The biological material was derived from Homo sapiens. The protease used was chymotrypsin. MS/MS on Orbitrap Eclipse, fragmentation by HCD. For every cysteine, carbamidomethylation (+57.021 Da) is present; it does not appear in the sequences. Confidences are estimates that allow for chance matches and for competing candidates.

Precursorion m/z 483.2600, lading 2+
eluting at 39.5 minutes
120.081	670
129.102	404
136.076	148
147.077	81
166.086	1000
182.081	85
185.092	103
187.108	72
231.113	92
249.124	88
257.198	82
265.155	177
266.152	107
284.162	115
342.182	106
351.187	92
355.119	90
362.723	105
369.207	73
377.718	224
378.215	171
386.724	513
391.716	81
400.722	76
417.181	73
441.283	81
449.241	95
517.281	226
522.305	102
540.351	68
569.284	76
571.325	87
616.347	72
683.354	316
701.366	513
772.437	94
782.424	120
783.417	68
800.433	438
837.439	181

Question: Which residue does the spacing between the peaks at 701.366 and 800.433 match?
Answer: With a residue mass of 99.068, valine (V) matches the gap of 99.067.

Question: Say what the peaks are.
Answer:
ion	m/z
y1 +F	166.086
y2 +V	265.155
y4 +PS	449.241
b2 +KK	257.198
b4 +EM	517.281
b6 +PS	701.366
b6 2+	351.187
b7 +V	800.433
b7 2+	400.722
b6-H2O	683.354
b6-H2O 2+	342.182
b7-H2O	782.424
b7-H2O 2+	391.716
a7	772.437
int PS	185.092
int SV	187.108
int PSV-H2O	266.152
int PSV	284.162
Imm-F	120.081

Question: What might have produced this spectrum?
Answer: KKEMPSVF
Confidence in the match: near certain

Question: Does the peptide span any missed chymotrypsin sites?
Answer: No missed sites.

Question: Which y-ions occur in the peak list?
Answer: y1, y2 and y4.